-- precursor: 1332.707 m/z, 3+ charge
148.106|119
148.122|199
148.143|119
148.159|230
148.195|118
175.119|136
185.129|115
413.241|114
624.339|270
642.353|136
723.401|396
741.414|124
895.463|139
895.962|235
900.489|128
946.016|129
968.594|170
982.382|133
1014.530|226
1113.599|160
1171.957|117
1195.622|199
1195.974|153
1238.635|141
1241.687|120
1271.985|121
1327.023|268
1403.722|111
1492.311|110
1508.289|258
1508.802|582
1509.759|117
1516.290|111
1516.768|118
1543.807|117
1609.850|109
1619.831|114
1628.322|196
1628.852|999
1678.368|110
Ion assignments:
- y1 +R, 175.119
- y8, 900.489
- y9 +N, 1014.530
- y10 +V, 1113.599
- y11 +K, 1241.687
- y15^2, 895.463
- y21^2, 1195.622
- y29^2, 1628.322
- b2 +AL, 185.129
- b4 +VE, 413.241
- b7 +AGT, 642.353
- b8 +V, 741.414
- y14-NH3, 1609.850
- y29-NH3^2, 1619.831
- b7-H2O, 624.339
- b8-H2O, 723.401
- b19-NH3^2, 946.016
- parent-NH3^3, 1327.023
- y15^2 iso1, 895.962
Suggested sequence: ALVEAGTVPKGDLLELEATIADYEQQKVNGENNVVLR - fairly confident
Mods: none | Chemical formula: C174H287N47O60 | Backbone bonds with an ion: 11 of 36 | From protein: Outer membrane efflux protein (Celly_1894, F0RCM0) | Location: 172-208 | Species: Cellulophaga lytica

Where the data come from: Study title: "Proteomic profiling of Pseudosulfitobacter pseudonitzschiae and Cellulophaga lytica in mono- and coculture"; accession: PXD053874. Species listed for the study: Cellulophaga lytica and Pseudosulfitobacter pseudonitzschiae. Experimental condition: material: cells from agar colonies; medium: RMAR agar (1.2% agar). The enzyme used for digestion was trypsin. Acquisition: HCD on Orbitrap Exploris 480.